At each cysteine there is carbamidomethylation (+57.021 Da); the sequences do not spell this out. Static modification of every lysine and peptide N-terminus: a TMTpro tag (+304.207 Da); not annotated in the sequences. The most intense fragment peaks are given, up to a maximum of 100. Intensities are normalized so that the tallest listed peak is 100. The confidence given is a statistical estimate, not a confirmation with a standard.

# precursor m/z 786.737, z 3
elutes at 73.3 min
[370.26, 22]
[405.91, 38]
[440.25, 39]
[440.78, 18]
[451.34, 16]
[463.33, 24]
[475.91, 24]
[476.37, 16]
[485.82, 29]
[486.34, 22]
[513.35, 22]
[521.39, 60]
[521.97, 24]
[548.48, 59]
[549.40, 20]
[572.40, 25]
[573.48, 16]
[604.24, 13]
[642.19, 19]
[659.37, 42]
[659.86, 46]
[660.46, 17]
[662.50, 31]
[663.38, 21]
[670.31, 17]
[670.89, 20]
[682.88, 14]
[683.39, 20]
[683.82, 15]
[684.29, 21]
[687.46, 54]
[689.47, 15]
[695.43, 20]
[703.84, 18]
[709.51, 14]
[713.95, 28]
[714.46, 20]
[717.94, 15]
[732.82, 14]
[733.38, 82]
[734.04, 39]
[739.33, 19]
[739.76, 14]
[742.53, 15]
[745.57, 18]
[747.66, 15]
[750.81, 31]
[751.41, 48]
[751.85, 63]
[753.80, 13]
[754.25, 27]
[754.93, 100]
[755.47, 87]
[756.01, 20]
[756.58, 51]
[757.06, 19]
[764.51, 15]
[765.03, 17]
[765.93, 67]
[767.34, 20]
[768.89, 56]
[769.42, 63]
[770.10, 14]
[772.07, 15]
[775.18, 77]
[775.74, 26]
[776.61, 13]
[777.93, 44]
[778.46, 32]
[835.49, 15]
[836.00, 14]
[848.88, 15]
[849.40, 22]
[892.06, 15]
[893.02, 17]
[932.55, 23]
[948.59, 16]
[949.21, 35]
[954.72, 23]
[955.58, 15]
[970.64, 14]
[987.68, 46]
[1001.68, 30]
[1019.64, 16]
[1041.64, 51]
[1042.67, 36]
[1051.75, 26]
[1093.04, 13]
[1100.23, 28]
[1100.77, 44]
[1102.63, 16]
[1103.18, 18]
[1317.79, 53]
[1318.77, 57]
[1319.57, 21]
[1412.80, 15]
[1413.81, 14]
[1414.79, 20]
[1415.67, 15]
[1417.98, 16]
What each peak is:
y14 2+ 775.18
b7 2+ 521.39
y12 1317.79
b7 1041.64
b13 2+ 777.93
y12 2+ 659.37
b5 2+ 405.91
b7 M+1 1042.67
b6 2+ 485.82
b11 2+ 713.95
y3 463.33
y8 932.55
b2 513.35
b4 2+ 370.26
b10 2+ 670.31
y9 or b17-H2O 2+ 1019.64
b16 2+ 948.59
y5 689.47
b12 2+ 742.53
b15 2+ 892.06
b14 2+ 835.49
b6 970.64
Best hit: AHILACAPSNSGADLLCQR [0.99]
Elemental formula: C92[13C]7H165N29[15N]2O31S2
Monoisotopic mass: 2357.1905 Da
Backbone bonds with an ion: 12 of 18
Protein: Helicase MOV-10 (MOV10, Q9HCE1)
Residues: 548-566

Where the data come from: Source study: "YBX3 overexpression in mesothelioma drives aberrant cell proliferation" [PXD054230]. Sample organism: Homo sapiens. Digested with trypsin. Fragment spectra were generated by CID and measured on Orbitrap Fusion Lumos. Low-resolution MS/MS; allow 0.5 m/z on fragment masses.